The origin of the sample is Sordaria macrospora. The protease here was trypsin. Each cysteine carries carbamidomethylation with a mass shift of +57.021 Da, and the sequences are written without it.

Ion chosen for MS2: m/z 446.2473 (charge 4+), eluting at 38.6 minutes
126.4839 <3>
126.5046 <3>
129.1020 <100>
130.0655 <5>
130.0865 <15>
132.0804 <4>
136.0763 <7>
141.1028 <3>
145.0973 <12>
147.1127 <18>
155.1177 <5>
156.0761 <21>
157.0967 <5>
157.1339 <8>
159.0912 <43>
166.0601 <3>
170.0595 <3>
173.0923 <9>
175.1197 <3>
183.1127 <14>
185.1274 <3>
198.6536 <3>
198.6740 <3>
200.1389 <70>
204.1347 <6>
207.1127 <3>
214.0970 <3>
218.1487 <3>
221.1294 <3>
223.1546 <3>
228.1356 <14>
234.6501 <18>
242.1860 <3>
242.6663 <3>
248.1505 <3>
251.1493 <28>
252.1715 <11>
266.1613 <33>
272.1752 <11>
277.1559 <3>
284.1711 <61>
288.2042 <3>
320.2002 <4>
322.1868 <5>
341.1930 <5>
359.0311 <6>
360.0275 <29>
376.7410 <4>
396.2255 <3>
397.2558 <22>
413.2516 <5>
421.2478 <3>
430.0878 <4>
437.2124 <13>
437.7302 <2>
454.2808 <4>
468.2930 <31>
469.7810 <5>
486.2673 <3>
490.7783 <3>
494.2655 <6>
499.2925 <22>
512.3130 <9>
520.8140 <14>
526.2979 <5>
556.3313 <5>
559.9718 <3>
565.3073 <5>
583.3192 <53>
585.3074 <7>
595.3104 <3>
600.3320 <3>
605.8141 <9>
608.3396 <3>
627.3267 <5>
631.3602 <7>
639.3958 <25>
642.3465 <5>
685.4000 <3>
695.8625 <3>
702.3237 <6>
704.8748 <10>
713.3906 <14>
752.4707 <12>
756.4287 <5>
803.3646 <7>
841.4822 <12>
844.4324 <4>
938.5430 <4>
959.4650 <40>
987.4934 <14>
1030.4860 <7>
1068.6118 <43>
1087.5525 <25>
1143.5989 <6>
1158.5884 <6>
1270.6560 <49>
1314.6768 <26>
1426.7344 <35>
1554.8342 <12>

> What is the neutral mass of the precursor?
1780.960 Da. Working: subtract the proton mass 1.00728 from the m/z, then multiply by 4.

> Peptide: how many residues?
16 amino acid residues.

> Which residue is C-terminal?
Lysine, symbol K.

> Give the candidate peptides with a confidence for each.
NLKGVTIRDAMDAIHK, probability 99%

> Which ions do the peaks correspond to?
129.1020: y1-H2O, 200.1389: a2, 284.1711: y2, 583.3192: y5, 1270.6560: y11, 1068.6118: b10, 1426.7344: y13, 266.1613: y2-H2O, 468.2930: y4, 251.1493: internal IH, 1314.6768: b12, 499.2925: b9 2+, 397.2558: y3, 147.1127: y1, 234.6501: y4 2+, 130.0865: y1-NH3, 228.1356: b2, 437.2124: internal DAIH, 1554.8342: y14, 704.8748: y13-H2O 2+, 512.3130: b5, 157.1339: internal AI-CO, 585.3074: y10 2+, 413.2516: b4, 322.1868: internal AIH, 526.2979: b10-NH3 2+, 565.3073: y5-H2O, 157.0967: internal GV, 486.2673: internal TIRD, 248.1505: b5-NH3 2+, 600.3320: b11 2+, 490.7783: b9-NH3 2+, 223.1546: internal IH-CO, 185.1274: internal AI, 242.1860: internal LK, 396.2255: b4-NH3

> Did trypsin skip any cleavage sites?
Yes, 2; the enzyme did not cut after K3 and R8.

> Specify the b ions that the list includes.
b2, b4, b5, b9, b10, b11 and b12.

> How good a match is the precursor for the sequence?
The calculated m/z comes out at 446.2477, for an error of -0.9 ppm.